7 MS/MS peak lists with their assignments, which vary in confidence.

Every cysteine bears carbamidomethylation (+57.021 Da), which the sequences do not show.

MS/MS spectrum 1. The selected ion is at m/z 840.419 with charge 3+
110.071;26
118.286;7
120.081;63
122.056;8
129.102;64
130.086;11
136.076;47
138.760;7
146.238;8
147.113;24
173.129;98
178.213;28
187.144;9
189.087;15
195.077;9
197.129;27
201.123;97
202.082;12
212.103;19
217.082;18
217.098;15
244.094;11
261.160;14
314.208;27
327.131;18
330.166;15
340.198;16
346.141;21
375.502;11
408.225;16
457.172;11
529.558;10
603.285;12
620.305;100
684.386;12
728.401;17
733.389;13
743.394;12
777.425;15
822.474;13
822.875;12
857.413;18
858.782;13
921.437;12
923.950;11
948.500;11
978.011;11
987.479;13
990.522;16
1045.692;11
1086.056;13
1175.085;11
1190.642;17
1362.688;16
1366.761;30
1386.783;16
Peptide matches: unknown

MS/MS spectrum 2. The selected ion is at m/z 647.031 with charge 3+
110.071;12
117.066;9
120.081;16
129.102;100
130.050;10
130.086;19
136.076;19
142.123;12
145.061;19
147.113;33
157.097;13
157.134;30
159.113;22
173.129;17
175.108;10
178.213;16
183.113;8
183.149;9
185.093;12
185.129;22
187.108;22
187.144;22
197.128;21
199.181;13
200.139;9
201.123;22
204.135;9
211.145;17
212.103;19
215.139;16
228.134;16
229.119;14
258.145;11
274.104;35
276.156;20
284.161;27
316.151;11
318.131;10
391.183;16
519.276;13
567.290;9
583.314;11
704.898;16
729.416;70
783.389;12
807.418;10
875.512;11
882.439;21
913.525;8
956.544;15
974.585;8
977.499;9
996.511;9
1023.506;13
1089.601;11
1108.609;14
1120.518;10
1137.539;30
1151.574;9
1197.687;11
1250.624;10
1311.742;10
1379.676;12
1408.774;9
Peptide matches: unknown

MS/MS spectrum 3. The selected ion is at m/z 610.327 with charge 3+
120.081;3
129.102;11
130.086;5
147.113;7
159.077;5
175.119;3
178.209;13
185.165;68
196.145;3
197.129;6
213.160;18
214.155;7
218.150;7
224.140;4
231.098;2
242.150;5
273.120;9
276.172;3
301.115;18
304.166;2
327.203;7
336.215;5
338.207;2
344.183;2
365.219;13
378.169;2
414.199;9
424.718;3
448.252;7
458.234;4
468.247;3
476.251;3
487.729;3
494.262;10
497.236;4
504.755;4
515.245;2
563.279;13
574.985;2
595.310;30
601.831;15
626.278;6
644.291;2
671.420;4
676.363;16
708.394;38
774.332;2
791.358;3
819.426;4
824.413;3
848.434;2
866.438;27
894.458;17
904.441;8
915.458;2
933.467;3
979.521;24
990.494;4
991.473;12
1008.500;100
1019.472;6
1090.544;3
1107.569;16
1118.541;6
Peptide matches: not identified

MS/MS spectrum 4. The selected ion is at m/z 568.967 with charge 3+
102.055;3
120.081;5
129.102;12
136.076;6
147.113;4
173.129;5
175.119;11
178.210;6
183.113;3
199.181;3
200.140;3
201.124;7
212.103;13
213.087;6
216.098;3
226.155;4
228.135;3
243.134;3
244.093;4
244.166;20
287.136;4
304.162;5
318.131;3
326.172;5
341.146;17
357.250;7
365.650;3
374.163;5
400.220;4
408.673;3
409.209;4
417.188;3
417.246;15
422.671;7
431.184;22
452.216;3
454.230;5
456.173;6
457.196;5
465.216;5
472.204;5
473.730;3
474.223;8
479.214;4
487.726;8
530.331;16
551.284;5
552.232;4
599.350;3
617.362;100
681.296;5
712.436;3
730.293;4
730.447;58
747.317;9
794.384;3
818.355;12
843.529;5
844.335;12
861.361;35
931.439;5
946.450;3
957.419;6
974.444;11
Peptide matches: unassigned

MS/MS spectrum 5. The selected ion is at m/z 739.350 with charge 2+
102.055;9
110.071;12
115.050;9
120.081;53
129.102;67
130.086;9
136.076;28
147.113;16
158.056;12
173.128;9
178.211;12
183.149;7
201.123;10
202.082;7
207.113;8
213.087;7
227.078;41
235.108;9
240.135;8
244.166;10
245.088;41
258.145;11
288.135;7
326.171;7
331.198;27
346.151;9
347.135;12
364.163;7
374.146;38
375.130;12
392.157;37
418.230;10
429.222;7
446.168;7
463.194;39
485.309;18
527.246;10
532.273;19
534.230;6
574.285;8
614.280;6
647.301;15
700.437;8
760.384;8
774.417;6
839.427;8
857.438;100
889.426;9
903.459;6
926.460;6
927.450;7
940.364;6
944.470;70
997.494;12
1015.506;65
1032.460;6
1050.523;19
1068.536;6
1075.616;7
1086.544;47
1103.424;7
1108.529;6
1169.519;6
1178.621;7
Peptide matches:
  (ac)-N(deam)SFAASPLDNSPSK (good)
Molecular formula: C63H96N16O25; Matched intensity: 53%
Identified fragments:
imm. F 120.081
y1-H2O 129.102
y1-NH3 130.086
y1 147.113
internal NS 202.082
internal SF-CO 207.113
internal SF 235.108
internal PLD 326.171
y3 331.198
y4 418.230
y8++ 429.222
internal PLDNS 527.246
y5 532.273
y6 647.301
y7 760.384
y8-H2O 839.427
y8 857.438
y9-H2O 926.460
y9-NH3 927.450
y9 944.470
y10-H2O 997.494
y10 1015.506
y11-H2O 1068.536
y11 1086.544

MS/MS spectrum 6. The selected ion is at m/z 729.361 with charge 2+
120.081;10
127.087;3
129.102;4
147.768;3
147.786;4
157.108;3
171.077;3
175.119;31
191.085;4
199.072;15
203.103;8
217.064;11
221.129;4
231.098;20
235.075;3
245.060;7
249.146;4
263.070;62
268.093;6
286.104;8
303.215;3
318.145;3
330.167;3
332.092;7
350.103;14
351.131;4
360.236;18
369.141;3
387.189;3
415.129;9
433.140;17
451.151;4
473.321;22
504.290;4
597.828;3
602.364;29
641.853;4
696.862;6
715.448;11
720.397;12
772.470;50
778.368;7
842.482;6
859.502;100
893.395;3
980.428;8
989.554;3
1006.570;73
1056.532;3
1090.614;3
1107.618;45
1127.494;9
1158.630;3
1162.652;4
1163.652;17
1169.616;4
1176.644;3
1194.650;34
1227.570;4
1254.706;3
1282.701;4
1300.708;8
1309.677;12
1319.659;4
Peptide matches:
  M(ox)DSTFSGIEIGKR as its M+1 isotope (firm)
Molecular formula: C61H101N17O22S; Matched intensity: 75%
Identified fragments:
imm. F 120.081
y1-H2O 157.108
y1 175.119
b2-CH4SO 199.072
a2 235.075
b2-H2O 245.060
b2 263.070
b3-CH4SO 286.104
y2 303.215
b3-H2O 332.092
b3 350.103
y3 360.236
internal SGIE 387.189
b4-H2O 433.140
b4 451.151
y4 473.321
y11++ 597.828
y5 602.364
p-CH4SO++ 696.862
y6 715.448
y7 772.470
y8-NH3 842.482
y8 859.502
y9 1006.570
y10 1107.618
y11-H2O 1176.644
y11 1194.650
y12 1309.677

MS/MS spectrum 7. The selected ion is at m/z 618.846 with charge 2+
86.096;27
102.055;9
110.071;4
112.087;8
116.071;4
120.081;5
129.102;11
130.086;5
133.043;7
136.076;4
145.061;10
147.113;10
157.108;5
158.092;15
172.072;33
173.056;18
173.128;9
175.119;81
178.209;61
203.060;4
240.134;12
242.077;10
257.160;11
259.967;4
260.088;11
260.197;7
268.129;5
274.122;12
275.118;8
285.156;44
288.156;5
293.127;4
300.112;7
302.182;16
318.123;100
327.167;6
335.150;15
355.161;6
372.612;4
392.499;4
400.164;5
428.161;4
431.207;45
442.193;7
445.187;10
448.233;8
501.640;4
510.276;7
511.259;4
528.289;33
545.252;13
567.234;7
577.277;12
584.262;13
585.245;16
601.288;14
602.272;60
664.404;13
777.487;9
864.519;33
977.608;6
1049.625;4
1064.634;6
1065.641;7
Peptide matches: not identified

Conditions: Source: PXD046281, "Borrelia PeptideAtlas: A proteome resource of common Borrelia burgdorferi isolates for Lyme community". Source species: Borreliella burgdorferi.